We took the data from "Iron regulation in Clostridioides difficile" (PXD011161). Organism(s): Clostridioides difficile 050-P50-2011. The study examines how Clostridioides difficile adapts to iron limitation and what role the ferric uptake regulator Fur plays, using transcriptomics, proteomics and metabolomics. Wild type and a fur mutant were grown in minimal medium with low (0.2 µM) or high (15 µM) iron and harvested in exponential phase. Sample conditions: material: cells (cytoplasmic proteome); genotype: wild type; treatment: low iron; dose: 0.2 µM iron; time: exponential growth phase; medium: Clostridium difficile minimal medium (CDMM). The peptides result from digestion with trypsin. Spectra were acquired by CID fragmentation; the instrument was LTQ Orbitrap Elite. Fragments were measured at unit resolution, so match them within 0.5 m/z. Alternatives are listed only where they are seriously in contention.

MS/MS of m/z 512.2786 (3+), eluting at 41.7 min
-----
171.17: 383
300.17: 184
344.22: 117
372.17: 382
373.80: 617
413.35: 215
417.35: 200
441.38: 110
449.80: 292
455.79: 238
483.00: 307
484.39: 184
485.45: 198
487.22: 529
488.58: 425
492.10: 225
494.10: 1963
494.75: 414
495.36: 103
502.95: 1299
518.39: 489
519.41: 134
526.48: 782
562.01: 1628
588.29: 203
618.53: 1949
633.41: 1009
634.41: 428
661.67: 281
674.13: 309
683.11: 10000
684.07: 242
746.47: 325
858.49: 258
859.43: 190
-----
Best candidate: AVELASSNNKLNFK
Confidence in the match: 0.90
Modified residues: none
Monoisotopic mass: 1533.8151 Da
Precursor mass error: -0.7 ppm
Share of listed intensity explained: 59%
Cleavages seen: 4 of 13
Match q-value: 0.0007
Residues the ladder does not order: A1-V2, S6-K14
Peak labels: 171.17 b_2; 300.17 b_3; 413.35 b_4; 455.79 y_12^3+; 526.48 y_9^2+; 562.01 y_10^2+; 618.53 y_11^2+; 683.11 y_12^2+; 746.47 y_6-NH3